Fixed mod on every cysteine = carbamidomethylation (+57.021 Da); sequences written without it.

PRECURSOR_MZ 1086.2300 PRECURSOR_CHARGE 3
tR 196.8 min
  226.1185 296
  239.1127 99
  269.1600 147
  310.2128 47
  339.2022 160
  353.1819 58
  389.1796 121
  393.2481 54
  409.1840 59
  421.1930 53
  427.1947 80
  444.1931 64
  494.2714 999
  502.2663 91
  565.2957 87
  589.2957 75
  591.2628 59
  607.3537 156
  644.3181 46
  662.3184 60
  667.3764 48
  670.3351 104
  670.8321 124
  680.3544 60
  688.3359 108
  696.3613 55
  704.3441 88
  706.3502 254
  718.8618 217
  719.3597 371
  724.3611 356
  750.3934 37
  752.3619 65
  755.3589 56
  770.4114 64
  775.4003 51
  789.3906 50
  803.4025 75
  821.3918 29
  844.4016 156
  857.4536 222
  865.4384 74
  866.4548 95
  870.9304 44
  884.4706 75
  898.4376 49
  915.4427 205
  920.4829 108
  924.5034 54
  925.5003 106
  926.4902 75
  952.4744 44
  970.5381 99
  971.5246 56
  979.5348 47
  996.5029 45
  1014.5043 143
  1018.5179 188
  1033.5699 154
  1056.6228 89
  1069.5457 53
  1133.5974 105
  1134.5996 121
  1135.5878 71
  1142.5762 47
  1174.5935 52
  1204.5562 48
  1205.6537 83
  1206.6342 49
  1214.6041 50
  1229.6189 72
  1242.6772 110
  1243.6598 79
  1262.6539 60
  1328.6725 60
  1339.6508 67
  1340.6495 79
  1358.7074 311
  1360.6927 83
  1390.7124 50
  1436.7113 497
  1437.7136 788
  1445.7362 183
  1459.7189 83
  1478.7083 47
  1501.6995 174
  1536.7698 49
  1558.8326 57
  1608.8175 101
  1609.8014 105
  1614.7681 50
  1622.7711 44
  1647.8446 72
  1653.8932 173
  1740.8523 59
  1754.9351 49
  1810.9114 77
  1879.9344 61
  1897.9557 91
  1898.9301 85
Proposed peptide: THSTPSIPVLTAGQSGLYSPQYISYIPQIH as its M+1 isotope
Est. probability: 90%
Share of listed intensity explained: 42%
Backbone bonds with an ion: 19 of 29
Observed mass: 3255.668 Da (M+1 peak)
Stretches of unproven order: T1-H2, S3-T4, P5-I7, P8-V9, S15-L17, P20-Q21, P27-Q28, I29-H30
Ion assignments:
* 269.16 = y2
* 494.27 = y4
* 607.35 = y5
* 770.41 = y6
* 857.45 = y7
* 970.54 = y8
* 1133.60 = y9
* 1358.71 = y11
* 1445.74 = y12
* 1608.82 = y13
* 239.11 = b2
* 427.19 = b4
* 724.36 = b7
* 920.48 = b9
* 1033.57 = b10
* 1134.60 = b11
* 1205.65 = b12
* 1262.65 = b13
* 1390.71 = b14
* 1647.84 = b17
* 1810.91 = b18
* 1897.96 = b19
* 1243.66 = y10-H2O
* 409.18 = b4-H2O
* 706.35 = b7-H2O
* 803.40 = b8-H2O
* 1879.93 = b19-H2O
* 696.36 = a7
* 310.21 = internal IPV
* 339.20 = internal IPQ
* 389.18 = internal PQY
* 502.27 = internal PQYI
* 589.30 = internal PQYIS
* 752.36 = internal PQYISY

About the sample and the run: The sample analysed here came from Homo sapiens. The technique used to fragment the peptides was HCD.